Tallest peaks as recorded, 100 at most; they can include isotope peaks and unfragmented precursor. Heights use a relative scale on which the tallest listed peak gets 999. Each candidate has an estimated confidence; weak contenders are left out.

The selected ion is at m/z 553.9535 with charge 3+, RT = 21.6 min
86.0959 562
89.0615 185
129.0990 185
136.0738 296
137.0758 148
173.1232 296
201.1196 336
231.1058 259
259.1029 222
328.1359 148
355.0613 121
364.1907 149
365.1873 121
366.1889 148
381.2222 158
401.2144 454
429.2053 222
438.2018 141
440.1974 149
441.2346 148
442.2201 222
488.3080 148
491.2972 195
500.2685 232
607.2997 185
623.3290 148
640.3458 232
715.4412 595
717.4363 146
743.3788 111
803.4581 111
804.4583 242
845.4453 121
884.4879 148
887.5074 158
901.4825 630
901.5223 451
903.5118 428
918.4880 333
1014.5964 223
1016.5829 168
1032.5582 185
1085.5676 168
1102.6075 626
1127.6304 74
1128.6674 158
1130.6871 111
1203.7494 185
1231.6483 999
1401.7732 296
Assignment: (pyro)-QFGLEALDFFKPHK
Est. probability: 90%
Calculated mass: 1658.8457 Da
Cleavages seen: 6 of 13
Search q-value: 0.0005
Assigned peaks: 1231.6483 -> y10 | 1102.6075 -> y9 | 86.0959 -> imm L/I | 918.4880 -> y7 | 1401.7732 -> y12 | 259.1029 -> b2 | 429.2053 -> b4 | 1085.5676 -> y9-NH3 | 381.2222 -> y3 | 364.1907 -> y3-NH3 | 803.4581 -> y6

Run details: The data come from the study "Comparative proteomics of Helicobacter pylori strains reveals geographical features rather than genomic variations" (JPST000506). The peptides come from proteins digested with trypsin.